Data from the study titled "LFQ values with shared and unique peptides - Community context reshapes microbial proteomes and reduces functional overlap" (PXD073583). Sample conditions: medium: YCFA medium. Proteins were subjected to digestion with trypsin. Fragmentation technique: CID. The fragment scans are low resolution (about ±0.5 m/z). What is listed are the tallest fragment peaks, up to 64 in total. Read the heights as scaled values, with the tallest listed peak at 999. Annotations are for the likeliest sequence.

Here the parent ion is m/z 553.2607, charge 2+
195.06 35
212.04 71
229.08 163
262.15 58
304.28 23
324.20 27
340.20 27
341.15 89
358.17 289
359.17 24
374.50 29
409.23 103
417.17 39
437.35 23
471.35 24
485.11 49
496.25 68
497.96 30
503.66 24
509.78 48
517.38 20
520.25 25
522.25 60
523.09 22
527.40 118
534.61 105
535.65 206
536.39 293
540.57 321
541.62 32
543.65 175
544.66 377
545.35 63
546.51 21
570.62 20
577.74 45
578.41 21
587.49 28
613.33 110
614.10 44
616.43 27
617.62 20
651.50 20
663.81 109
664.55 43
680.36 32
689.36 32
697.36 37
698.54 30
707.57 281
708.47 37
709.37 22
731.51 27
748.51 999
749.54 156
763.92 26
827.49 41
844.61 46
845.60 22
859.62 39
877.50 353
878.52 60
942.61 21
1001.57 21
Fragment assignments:
ion	m/z
y(2) +DK	262.15
y(3) +F	409.23
y(4) +L	522.25
y(6) +PE	748.51
y(7) +E	877.50
y(8)(2+) +N	496.25
b(2) +NN	229.08
b(3) +E	358.17
b(6) +PEL	697.36
b(2)-NH3	212.04
b(3)-H2O	340.20
b(3)-NH3	341.15
b(6)-NH3	680.36
precursor-H2O(2+)	544.66
b(3) isotope	359.17
y(4) isotope	523.09
y(6) isotope	749.54
y(7) isotope	878.52
ID: NNEPELFDK (very strong, 99%)
PTMs: none | Molecular formula: C48H72N12O18 | Precursor mass error: -1.7 ppm | Bond coverage: 6 of 8 | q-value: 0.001 | Protein's organism: Butyrivibrio fibrisolvens